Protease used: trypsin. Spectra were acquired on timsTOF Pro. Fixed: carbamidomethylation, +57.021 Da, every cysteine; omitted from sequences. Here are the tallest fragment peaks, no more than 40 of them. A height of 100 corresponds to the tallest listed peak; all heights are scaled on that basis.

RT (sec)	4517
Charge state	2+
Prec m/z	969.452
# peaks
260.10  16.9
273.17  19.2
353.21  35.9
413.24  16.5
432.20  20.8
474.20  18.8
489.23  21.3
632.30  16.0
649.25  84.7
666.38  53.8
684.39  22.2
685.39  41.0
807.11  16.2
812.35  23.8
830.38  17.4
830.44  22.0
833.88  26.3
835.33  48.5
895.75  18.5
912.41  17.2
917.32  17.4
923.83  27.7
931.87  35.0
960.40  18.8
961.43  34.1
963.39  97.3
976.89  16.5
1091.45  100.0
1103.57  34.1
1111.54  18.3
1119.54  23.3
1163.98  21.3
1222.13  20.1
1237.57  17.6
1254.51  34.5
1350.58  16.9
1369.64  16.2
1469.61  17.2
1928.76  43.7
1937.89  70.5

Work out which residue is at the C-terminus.
R = arginine.

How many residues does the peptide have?
Number of residues: 16.

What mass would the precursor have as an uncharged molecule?
The expression (m/z − 1.00728) × 2 evaluates to 1936.889 Da.

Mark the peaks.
{"432.20": "y3", "489.23": "y4", "649.25": "y5", "835.33": "y6", "963.39": "y7", "1091.45": "y8", "1254.51": "y9", "833.88": "y13²⁺", "684.39": "b7", "1103.57": "b10", "666.38": "b7-H2O", "1937.89": "precursor", "413.24": "internal VVDV"}

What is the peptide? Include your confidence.
GLTVVDVYQQWCGPCR, 0.99

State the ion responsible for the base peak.
m/z 1091.45 = y8; the last 8 residues (QQWCGPCR), charge 1+.

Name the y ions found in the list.
y3, y4, y5, y6, y7, y8, y9 and y13.

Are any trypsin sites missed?
No site was missed.

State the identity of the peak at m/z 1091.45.
Peak m/z 1091.45 -> y8: the last 8 residues (QQWCGPCR), charge 1+.